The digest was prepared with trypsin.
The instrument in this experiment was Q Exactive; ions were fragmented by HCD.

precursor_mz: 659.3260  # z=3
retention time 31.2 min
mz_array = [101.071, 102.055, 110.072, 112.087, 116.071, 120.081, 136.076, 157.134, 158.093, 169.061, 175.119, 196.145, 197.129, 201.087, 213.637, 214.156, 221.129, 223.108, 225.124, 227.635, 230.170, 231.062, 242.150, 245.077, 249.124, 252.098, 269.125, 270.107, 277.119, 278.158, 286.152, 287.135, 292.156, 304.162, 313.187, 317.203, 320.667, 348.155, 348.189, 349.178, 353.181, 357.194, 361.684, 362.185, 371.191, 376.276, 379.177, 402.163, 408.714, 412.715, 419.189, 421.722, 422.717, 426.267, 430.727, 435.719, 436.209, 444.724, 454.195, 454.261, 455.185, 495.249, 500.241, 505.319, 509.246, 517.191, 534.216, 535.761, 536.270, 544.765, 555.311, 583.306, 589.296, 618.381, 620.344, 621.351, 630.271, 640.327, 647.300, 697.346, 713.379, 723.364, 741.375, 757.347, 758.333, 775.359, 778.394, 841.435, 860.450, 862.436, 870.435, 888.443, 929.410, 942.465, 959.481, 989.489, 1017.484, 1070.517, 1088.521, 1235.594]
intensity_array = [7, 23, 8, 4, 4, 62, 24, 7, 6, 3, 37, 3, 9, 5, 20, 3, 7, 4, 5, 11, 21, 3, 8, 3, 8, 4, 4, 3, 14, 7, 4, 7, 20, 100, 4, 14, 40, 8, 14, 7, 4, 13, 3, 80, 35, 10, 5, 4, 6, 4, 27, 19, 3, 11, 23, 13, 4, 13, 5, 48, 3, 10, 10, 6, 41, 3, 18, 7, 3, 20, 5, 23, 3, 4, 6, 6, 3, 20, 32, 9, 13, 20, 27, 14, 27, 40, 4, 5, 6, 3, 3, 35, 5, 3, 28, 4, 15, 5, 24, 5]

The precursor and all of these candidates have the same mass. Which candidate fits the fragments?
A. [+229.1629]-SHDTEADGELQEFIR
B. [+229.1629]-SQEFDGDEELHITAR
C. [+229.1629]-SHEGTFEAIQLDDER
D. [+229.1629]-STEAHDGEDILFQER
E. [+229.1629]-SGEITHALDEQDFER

[+229.1629]-SHEGTFEAIQLDDER (C).

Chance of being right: 99%
Fragment matches: 304.162 -> y2; 362.185 -> b5-H2O^2+; 120.081 -> imm F; 454.261 -> b2; 509.246 -> b7^2+; 320.667 -> b4^2+; 775.359 -> y6; 175.119 -> y1; 371.191 -> b5^2+; 888.443 -> b6; 647.300 -> y5; 959.481 -> y8; 758.333 -> y6-NH3; 419.189 -> y3; 741.375 -> b5; 1088.521 -> b8; 583.306 -> b3; 102.055 -> imm E; 230.170 -> whole tag; 723.364 -> b5-H2O; 544.765 -> b8^2+; 640.327 -> b4; 292.156 -> b3^2+; 534.216 -> y4; 1017.484 -> b7; 757.347 -> y6-H2O; 317.203 -> b1; 277.119 -> int. FE; 444.724 -> b6^2+; 435.719 -> b6-H2O^2+; 713.379 -> a5; 426.267 -> a2; 227.635 -> b2^2+; 500.241 -> b7-H2O^2+; 110.072 -> imm H; 242.150 -> int. IQ; 249.124 -> int. TF; 348.155 -> int. FEA; 535.761 -> b8-H2O^2+; 101.071 -> imm Q; 221.129 -> int. TF-CO; 287.135 -> y2-NH3; 158.093 -> y1-NH3; 860.450 -> a6; 379.177 -> y6-H2O^2+; 1070.517 -> b8-H2O; 201.087 -> int. EA; 1235.594 -> y10; 555.311 -> a3; 112.087 -> imm R-NH3; 286.152 -> y2-H2O; 436.209 -> y7-NH3^2+; 989.489 -> a7; 402.163 -> y3-NH3; 313.187 -> int. AIQ; 245.077 -> int. DE; 517.191 -> y4-NH3; 630.271 -> y5-NH3; 870.435 -> b6-H2O; 214.156 -> int. IQ-CO; 231.062 -> int. DD